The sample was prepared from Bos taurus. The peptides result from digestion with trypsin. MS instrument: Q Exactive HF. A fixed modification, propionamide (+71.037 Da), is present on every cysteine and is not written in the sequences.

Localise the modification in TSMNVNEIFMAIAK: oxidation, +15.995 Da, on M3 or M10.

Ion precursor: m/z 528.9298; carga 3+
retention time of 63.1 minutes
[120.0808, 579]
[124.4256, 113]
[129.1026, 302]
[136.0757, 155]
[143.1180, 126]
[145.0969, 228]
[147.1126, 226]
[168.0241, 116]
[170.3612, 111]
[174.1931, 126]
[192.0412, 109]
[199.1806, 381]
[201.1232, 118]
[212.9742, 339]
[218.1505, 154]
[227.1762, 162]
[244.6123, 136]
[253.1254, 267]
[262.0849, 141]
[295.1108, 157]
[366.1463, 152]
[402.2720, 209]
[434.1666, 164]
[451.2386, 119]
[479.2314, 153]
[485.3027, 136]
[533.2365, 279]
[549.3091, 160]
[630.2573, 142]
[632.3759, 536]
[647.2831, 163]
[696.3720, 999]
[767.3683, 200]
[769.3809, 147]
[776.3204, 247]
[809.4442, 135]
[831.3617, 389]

Evidence: b5 at 533.2365, y6 at 696.3720 and b7 at 776.3204. Fits M10. Does not fit M3. M10 bears the modification, and the peptide is TSMNVNEIFM(+15.99)AIAK.

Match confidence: secure, 99%
Labelled peaks:
120.08  imm. F
129.10  y1-18
147.11  y1
201.12  y2-17
218.15  y2
295.11  internal FM(+15.99)
366.15  internal FM(+15.99)A
402.27  y4
434.17  b4
479.23  internal IFM(+15.99)A
533.24  b5
549.31  y5
630.26  b6-17
632.38  y6-64
647.28  b6
696.37  y6
776.32  b7
809.44  y7